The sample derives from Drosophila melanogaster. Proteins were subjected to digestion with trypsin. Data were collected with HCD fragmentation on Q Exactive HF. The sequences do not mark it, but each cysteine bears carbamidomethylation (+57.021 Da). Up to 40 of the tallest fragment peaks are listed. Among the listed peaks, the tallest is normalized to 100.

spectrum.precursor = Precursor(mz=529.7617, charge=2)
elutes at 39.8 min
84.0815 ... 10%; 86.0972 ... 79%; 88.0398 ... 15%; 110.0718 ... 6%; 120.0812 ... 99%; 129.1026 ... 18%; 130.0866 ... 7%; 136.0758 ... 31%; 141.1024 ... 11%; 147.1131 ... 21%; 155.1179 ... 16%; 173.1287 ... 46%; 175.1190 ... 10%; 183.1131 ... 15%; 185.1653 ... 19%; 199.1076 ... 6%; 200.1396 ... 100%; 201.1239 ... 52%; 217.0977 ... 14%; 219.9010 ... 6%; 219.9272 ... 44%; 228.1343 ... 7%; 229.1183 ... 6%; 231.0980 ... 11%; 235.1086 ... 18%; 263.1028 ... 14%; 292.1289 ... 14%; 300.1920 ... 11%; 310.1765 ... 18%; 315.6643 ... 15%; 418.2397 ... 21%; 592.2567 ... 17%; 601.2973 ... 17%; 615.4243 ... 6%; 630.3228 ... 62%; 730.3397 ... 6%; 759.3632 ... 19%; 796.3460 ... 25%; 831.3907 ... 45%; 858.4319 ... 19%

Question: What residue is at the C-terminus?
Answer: K, lysine.

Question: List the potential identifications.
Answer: NITEYQYK
Est. probability: 0.99

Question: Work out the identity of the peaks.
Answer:
  84.08 imm(K-17)
  86.10 imm(L/I)
  129.10 y(1)-18
  130.09 y(1)-17
  136.08 imm(Y)
  147.11 y(1)
  200.14 a(2)
  228.13 b(2)
  310.18 y(2)
  601.30 y(4)
  730.34 y(5)
  831.39 y(6)

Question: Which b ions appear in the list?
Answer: b2.